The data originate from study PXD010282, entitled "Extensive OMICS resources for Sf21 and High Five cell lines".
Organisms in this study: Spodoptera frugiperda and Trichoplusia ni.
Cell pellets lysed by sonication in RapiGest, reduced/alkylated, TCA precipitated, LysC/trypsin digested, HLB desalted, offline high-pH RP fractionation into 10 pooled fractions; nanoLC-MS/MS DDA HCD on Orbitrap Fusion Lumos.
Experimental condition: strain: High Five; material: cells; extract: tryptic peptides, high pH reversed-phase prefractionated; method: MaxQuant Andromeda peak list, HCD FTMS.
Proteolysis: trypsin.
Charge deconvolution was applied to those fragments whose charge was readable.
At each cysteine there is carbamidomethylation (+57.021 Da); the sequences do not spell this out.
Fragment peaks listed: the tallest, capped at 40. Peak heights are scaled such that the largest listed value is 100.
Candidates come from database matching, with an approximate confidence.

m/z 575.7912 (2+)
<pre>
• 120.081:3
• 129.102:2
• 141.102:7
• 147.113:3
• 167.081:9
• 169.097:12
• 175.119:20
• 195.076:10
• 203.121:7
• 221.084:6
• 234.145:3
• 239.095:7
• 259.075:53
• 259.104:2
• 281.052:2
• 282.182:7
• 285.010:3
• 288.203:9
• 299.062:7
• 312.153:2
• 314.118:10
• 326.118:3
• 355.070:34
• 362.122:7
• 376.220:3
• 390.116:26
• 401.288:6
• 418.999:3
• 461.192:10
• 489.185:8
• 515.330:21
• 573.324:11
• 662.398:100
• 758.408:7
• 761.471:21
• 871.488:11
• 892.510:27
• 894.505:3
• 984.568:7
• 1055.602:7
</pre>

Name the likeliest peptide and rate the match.
[Gln->pyro-Glu]-QM[Oxidation]MVFNLIR
P(correct): 99%

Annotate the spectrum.
120.081 F immonium; 175.119 y1; 195.076 b2-64; 259.075 b2; 288.203 y2; 326.118 b3-64; 362.122 a3; 390.116 b3; 401.288 y3; 461.192 a4; 489.185 b4; 515.330 y4; 662.398 y5; 761.471 y6; 892.510 y7